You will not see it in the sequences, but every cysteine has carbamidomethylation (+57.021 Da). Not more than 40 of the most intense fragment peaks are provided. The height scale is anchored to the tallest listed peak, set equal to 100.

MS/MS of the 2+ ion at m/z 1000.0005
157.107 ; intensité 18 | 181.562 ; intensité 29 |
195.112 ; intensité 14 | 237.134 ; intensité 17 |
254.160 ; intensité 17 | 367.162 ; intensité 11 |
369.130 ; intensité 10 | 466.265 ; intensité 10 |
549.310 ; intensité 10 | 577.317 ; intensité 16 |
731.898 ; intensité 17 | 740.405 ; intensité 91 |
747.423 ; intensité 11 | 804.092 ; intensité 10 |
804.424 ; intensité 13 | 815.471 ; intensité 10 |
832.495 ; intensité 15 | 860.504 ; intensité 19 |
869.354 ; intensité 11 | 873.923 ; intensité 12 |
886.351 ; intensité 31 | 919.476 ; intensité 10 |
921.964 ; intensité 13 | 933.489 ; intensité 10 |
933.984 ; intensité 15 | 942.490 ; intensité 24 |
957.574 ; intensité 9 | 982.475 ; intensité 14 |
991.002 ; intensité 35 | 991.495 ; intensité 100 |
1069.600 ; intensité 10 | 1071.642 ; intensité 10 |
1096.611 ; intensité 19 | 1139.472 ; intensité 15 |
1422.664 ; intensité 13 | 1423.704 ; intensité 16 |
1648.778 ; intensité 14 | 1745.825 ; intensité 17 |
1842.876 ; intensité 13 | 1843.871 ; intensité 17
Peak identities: 886.351 [y9]; 1648.778 [y16]; 1745.825 [y17]; 1842.876 [y18]; 921.964 [y18 2+]; 254.160 [b2]; 577.317 [b5]; 747.423 [b7]; 860.504 [b8]; 740.405 [b14 2+]; 933.489 [b18 2+]; 237.134 [b2-NH3]; 1096.611 [b10-NH3]; 731.898 [b14-NH3 2+]; 549.310 [a5]; 991.002 [prec-H2O 2+]; 991.495 [prec-NH3 2+]; 195.112 [int. PP]; 367.162 [int. PPGD]; 933.984 [b18 2+ isotope]; 1843.871 [y18 isotope]
Call: RPPPEGLLPRPPGDSGNQD, very strong, 99%
Theoretical neutral mass: 1997.9919 Da
Cleavages seen: 9 of 18
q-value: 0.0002
Taxon: Homo sapiens
Observed mass: 1997.986 Da
Order not fixed by the main ion series: P4-E5, G6-L7, P9-R10, P11-D14, S15-Q18

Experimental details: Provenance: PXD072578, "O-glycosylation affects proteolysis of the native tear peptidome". Taxon: Homo sapiens. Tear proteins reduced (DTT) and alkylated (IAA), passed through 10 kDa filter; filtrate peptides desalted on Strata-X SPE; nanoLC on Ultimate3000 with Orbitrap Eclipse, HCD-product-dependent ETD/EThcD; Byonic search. Sample conditions: material: tear fluid; extract: endogenous peptides (10 kDa filtrate). A protease was not used on the sample before the peptides were measured. The peptide ions were fragmented by HCD; the mass spectrometer was Orbitrap Eclipse.